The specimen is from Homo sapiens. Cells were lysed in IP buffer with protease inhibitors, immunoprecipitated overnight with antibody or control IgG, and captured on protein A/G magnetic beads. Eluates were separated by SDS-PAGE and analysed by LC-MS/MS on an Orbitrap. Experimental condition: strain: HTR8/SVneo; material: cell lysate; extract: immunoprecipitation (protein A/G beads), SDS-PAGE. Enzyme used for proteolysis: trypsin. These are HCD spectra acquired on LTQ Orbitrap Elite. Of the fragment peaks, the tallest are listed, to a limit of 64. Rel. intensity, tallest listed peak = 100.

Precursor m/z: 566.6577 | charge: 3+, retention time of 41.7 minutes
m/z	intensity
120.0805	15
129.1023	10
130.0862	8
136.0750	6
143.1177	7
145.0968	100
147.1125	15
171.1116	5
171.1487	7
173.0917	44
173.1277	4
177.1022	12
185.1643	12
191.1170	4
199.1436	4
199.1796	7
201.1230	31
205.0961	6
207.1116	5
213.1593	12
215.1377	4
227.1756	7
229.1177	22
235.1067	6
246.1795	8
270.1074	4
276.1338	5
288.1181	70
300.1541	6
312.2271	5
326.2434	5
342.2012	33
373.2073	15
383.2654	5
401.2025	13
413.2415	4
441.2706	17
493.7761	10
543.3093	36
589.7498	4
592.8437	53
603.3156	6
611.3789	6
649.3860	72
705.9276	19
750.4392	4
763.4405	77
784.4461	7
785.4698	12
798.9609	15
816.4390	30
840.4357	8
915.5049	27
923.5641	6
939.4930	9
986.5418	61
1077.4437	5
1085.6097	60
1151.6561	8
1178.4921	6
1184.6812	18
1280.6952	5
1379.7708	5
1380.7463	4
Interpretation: TPLKNIYRAYFLAK, 35%
Precursor neutral mass: 1696.951 Da
Explained peaks:
120.0805	imm F
129.1023	y1-H2O+
130.0862	y1-NH3+
136.0750	imm Y
147.1125	y1+
171.1116	a2+
201.1230	y2-NH3+
750.4392	y12++
798.9609	y13++